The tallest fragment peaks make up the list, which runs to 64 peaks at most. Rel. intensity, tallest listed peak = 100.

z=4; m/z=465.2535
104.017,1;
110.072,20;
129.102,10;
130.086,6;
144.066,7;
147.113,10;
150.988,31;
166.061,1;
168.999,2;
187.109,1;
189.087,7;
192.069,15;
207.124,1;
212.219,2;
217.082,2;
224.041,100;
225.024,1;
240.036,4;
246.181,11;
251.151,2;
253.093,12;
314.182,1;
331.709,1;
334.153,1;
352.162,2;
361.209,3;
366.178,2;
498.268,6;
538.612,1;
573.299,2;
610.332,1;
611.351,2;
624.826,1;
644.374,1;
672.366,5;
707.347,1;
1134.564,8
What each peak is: 147.113 -> y1; 246.181 -> y2; 361.209 -> y3; 498.268 -> y4; 611.351 -> y5; 217.082 -> b2; 573.299 -> b5; 672.366 -> b6; 1134.564 -> b12; 129.102 -> y1-H2O; 130.086 -> y1-NH3; 189.087 -> a2; 644.374 -> a6; 352.162 -> internal HDV; 366.178 -> internal IHD; 110.072 -> Imm-H
Leading candidate: DTSLRVPHGGGGIIHDVK
P(correct): 99%
Alternatives: none close
PTMs: none; Formula: C80H132N26O25; Theoretical neutral mass: 1856.9857 Da; Mass error: -0.4 ppm; From protein: DNA-directed RNA polymerase subunit beta (rpoB, P37870); Residues: 874-891; Precursor neutral mass: 1856.985 Da

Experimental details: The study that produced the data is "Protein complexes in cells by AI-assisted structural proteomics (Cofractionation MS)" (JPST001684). The analysed material came from Bacillus subtilis subsp. subtilis str. 168. Conditions of this sample: strain: 168. Proteolysis: trypsin. Tandem mass spectra were obtained on Q Exactive.